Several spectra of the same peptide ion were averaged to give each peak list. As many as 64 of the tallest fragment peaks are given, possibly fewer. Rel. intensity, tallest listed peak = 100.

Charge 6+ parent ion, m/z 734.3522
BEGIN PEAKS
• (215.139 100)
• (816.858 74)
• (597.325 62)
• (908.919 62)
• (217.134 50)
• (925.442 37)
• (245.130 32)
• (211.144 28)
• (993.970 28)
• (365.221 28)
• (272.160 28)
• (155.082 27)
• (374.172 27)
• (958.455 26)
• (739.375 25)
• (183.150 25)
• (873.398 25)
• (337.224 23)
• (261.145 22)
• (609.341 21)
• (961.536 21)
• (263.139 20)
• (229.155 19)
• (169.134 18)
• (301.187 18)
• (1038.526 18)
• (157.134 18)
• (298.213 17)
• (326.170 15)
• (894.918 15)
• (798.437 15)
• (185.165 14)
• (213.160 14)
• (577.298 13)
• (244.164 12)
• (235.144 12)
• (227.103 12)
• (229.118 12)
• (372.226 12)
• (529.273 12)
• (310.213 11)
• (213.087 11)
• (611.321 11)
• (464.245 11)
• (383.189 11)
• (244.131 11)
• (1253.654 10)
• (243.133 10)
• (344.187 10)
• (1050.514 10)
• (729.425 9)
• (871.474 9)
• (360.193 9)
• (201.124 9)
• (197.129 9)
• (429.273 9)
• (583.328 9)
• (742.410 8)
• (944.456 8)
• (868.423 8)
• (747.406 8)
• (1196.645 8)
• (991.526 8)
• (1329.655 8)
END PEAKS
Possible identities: {"RIGSDEMWDRAEADLAVALEENNIPFEYQLGEGAFYGPK": "90%"}
Modified residues: none | Molecular formula: C196H290N50O64S | Calculated monoisotopic mass: 4400.0696 Da | Intensity explained: 32% | Backbone bonds with an ion: 16 of 38 | Protein match: Threonine--tRNA ligase (thrS, P0A8M3) | Location: 427-465 | Species: Escherichia coli | Residues the ladder does not order: R1-D5, E6-D14, E20-E27, Y28-Q29, G33-A34, P38-K39
Annotated peaks: 244.16 [y2+]; 301.19 [y3+]; 464.25 [y4+]; 611.32 [y5+]; 739.38 [y7+]; 868.42 [y8+]; 925.44 [y9+]; 1038.53 [y10+]; 1329.66 [y12+]; 529.27 [b5+]; 816.86 [b14++]; 873.40 [b15++]; 908.92 [b16++]; 958.46 [b17++]; 993.97 [b18++]; 1050.51 [b19++]; 374.17 [PFE internal]

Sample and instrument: The origin of the sample is Escherichia coli. MS/MS fragmentation: HCD.